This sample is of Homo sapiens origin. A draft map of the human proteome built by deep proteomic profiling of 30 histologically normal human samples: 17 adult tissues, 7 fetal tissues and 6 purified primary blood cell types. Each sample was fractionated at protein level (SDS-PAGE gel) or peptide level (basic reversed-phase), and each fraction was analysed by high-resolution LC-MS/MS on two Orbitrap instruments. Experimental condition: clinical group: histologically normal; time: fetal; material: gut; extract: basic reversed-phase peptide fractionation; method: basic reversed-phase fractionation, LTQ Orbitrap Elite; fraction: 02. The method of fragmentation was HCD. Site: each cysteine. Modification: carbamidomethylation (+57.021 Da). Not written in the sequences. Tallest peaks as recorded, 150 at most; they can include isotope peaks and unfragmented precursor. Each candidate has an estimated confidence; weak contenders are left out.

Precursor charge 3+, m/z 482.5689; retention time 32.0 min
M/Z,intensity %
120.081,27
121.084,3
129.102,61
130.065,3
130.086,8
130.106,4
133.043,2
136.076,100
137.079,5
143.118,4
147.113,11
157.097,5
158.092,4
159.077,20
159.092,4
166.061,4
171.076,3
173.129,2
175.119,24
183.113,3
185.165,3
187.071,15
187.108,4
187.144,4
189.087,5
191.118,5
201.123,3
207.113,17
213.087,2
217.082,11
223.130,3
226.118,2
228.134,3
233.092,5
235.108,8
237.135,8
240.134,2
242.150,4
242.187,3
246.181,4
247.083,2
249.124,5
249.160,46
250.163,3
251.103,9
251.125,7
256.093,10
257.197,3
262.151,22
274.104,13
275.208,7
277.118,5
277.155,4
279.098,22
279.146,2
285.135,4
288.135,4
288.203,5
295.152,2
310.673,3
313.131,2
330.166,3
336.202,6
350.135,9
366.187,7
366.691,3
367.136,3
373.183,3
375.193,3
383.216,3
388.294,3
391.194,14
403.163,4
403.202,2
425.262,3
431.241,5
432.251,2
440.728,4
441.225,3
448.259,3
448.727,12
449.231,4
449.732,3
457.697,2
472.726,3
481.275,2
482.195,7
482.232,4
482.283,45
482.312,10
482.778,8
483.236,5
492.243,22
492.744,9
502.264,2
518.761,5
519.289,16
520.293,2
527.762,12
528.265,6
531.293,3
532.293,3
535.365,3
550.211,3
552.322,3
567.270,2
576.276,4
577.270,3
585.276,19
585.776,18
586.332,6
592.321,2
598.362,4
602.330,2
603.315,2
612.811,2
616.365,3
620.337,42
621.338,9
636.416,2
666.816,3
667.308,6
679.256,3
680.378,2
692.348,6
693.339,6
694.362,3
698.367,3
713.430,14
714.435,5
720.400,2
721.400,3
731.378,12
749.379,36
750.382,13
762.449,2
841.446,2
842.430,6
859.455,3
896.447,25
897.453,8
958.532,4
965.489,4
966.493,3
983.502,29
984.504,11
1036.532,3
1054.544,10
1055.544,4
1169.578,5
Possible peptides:
  LYDASFETKESR 99%
Chemical formula: C63H96N16O23
Monoisotopic mass: 1444.6834 Da
Precursor mass error: +1.0 ppm
Bond coverage: 10 of 11
Protein match: Destrin (DSTN, P60981)
Fragment assignments: immonium Y (136.076), a2 (249.160), y5 (620.337), y6 (749.379), immonium F (120.081), y7 (896.447), y1 (175.119), y2 (262.151), int YD (279.098), y8++ (492.243), int AS (159.077), y10++ (585.276), y10++ isotope (585.776), int SF-CO (207.113), y4 (519.289), int DA (187.071), y3 (391.194), int DAS (274.104), y6 isotope (750.382), y9++ (527.762), y7++ (448.727), int ES (217.082), int DAS-H2O (256.093), y8++ isotope (492.744), int YD-CO (251.103), y5 isotope (621.338), int YDA (350.135), y7 isotope (897.453), int SF (235.108), y6-H2O++ (366.187), y9++ isotope (528.265), immonium Y isotope (137.079), int ES-CO (189.087), int FE (277.118), y9-H2O++ (518.761), int FE-CO (249.124), b2 (277.155), y7++ isotope (449.231), y10-H2O++ (576.276), y1-NH3 (158.092), immonium F isotope (121.084), y3-H2O (373.183), y7++ 2nd isotope (449.732), y6-H2O++ isotope (366.691), a2 isotope (250.163), y5++ (310.673), y6++ (375.193), y4 isotope (520.293), y5-NH3 (603.315), y5-H2O (602.330), y4-NH3 (502.264)